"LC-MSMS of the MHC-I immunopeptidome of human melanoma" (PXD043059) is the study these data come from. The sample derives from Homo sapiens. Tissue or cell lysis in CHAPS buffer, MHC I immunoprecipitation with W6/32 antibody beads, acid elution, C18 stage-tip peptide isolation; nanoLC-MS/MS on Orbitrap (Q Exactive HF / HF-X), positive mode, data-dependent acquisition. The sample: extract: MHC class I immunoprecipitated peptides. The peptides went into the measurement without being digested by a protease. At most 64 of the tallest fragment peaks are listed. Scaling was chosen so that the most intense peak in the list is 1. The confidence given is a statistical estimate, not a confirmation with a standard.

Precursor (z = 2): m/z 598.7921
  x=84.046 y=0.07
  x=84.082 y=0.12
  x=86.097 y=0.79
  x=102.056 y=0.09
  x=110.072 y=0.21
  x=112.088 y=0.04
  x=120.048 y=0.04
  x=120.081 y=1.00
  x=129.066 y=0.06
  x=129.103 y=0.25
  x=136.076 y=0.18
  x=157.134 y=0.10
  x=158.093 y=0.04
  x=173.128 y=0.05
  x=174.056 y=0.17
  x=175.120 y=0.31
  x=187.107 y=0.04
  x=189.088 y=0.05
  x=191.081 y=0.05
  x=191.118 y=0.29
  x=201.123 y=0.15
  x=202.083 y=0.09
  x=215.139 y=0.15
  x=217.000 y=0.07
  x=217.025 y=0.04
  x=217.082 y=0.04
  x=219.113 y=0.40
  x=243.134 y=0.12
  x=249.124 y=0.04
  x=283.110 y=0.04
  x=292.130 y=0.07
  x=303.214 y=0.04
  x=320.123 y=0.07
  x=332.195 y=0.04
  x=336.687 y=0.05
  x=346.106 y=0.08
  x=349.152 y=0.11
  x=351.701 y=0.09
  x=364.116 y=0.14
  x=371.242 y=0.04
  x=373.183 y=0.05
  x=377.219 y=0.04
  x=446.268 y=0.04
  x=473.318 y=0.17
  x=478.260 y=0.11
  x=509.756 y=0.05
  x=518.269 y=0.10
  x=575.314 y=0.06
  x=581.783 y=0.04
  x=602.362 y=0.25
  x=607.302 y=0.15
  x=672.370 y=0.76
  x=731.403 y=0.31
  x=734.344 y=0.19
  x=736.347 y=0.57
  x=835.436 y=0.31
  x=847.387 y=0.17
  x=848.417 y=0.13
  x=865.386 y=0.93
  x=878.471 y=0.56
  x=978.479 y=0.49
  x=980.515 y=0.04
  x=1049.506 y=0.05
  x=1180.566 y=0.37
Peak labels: [(175.120, "y1+ +R"), (377.219, "y3+ +TT"), (478.260, "y4+ +T"), (607.302, "y5+ +E"), (736.347, "y6+ +E"), (865.386, "y7+ +E"), (978.479, "y8+ +I"), (1049.506, "y9+ +A"), (219.113, "b2+ +FA"), (332.195, "b3+ +I"), (158.093, "y1-NH3+"), (847.387, "y7-H2O+"), (191.118, "a2+"), (215.139, "int(IE-CO)"), (243.134, "int(IE)"), (84.046, "imm E-H2O"), (86.097, "imm L/I"), (102.056, "imm E"), (112.088, "imm R-NH3"), (120.081, "imm F")]
Best candidate: FAIEEETTTR (confidence 99%)
Mods: none
Formula: C51H81N13O20
Calculated mass: 1195.5721 Da
Mass error: -2.0 ppm
Explained intensity: 50%
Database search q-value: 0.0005
Organism: Homo sapiens
Order not shown by the fragments: none